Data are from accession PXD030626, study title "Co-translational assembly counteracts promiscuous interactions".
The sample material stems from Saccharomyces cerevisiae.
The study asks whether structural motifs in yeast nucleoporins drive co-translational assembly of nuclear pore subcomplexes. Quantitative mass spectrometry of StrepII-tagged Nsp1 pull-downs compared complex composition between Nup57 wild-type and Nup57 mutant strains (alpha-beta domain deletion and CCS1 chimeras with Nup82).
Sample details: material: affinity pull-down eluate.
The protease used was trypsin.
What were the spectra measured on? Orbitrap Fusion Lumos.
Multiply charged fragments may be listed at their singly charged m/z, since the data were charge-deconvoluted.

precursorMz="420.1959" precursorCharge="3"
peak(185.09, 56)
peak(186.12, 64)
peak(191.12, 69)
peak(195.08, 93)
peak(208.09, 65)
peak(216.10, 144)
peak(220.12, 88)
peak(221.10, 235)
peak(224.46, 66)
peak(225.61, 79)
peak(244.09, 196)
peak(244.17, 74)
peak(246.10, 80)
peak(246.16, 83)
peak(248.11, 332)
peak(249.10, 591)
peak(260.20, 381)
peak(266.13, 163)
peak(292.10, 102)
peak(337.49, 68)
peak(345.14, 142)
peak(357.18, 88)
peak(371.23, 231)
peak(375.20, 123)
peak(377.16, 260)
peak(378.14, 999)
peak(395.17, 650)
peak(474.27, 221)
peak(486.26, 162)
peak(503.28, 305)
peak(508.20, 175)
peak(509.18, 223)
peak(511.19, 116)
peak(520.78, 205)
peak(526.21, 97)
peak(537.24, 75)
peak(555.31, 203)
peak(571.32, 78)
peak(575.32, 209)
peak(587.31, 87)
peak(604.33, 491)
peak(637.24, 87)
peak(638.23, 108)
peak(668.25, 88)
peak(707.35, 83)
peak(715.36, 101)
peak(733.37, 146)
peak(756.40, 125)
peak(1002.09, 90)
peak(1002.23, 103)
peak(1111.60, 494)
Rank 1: QHEMETNELK [99%]
Theoretical neutral mass: 1257.5660 Da
Explained intensity: 64%
Bond coverage: 6 of 9
Protein: Styryl dye vacuolar localization protein 3 (SVL3, Q03088)
Location: 396-405
Identified fragments: 216.10: TN internal, 244.09: NE internal, 248.11: b2-H2O, 249.10: b2-NH3, 260.20: y2, 266.13: b2, 345.14: ETN internal, 357.18: NEL internal, 371.23: y3-H2O, 377.16: b3-H2O, 378.14: b3-NH3, 395.17: b3, 486.26: y4-NH3, 503.28: y4, 508.20: b4-H2O, 509.18: b4-NH3, 526.21: b4, 587.31: y5-NH3, 604.33: y5, 637.24: b5-H2O, 638.23: b5-NH3, 715.36: y6-H2O, 733.37: y6